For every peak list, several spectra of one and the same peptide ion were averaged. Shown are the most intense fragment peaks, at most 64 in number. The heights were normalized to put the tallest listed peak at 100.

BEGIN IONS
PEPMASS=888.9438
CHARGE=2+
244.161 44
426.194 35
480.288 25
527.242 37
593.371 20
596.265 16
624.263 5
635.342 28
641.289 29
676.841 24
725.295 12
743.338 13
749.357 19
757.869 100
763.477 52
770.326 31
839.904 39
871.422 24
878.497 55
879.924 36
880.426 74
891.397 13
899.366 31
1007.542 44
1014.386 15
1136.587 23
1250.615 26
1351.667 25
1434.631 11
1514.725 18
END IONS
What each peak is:
- 244.161: y2
- 426.194: b3
- 480.288: y4
- 527.242: b4
- 593.371: y5
- 624.263: b5-NH3
- 641.289: b5
- 749.357: y13-NH3^2+
- 757.869: y13^2+
- 763.477: y7
- 770.326: b6
- 878.497: y8
- 879.924: p-H2O^2+
- 880.426: p-NH3^2+
- 899.366: b7
- 1007.542: y9
- 1014.386: b8
- 1136.587: y10
- 1250.615: y11
- 1351.667: y12
- 1434.631: b12
- 1514.725: y13
Peptide call: VYYTNEEN(deam)GLLHVPK - 99%
PTMs: deamidation on N8; Calculated mass: 1775.8730 Da; Share of listed intensity explained: 82%; Cleavages seen: 11 of 14

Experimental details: Sample source (organism): Zea mays. How were the ions fragmented? By CID.